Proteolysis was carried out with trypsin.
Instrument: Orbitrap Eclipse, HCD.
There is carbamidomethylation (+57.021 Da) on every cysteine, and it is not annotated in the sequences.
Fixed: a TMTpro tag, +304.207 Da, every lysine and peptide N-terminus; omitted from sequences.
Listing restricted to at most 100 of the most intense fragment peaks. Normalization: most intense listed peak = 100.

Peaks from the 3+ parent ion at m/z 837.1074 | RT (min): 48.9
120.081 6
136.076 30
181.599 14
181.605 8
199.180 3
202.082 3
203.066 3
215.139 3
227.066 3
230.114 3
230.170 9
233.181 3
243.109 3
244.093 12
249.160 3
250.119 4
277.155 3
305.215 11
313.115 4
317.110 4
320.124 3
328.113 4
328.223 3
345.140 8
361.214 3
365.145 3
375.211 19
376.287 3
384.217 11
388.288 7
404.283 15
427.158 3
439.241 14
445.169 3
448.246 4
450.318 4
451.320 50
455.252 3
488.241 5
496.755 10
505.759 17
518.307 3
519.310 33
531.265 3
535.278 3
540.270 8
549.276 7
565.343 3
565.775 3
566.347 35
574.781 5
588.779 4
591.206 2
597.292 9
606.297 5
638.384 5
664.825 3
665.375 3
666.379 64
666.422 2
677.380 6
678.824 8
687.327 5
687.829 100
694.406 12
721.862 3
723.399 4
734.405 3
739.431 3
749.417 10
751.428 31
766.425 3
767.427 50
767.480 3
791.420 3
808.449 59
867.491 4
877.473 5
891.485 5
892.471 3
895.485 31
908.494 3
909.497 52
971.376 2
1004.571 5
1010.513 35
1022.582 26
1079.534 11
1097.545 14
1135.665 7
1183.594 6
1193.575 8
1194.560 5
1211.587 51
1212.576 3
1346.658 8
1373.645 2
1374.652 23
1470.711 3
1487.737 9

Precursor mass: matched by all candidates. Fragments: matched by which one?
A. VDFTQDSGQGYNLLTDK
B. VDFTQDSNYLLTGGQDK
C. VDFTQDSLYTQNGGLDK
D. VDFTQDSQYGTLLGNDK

It's B: VDFTQDSNYLLTGGQDK. Matching b and y ions: 9 for A, 19 for B, 9 for C and 9 for D.

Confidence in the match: high
Assignments: 666.379 (b3), 808.449 (y5), 909.497 (y6), 1211.587 (b8), 767.427 (b4), 451.320 (y1), 566.347 (y2), 1010.513 (b6), 519.310 (b2), 751.428 (y4), 895.485 (b5), 136.076 (Y immonium), 1022.582 (y7), 1374.652 (b9), 404.283 (b1), 1097.545 (b7), 244.093 (int. QD), 694.406 (y3), 305.215 (whole tag), 1079.534 (b7-H2O), 749.417 (b4-H2O), 1487.737 (b10), 345.140 (int. TQD), 1346.658 (a9), 1193.575 (b8-H2O), 1135.665 (y8), 1183.594 (a8), 120.081 (F immonium), 677.380 (y3-NH3), 638.384 (a3), 1004.571 (y7-H2O), 891.485 (y6-H2O), 877.473 (b5-H2O), 1194.560 (b8-NH3), 867.491 (a5), 317.110 (int. DSN), 277.155 (int. YL), 215.139 (int. LT), 892.471 (y6-NH3), 739.431 (a4), 202.082 (int. SN), 365.145 (int. SNY), 376.287 (a1), 734.405 (y4-NH3), 230.114 (int. TQ), 455.252 (y6²⁺), 445.169 (int. QDSN), 203.066 (int. DS), 243.109 (int. GGQ), 791.420 (y5-NH3), 328.223 (int. LLT), 249.160 (int. YL-CO), 1470.711 (b10-NH3)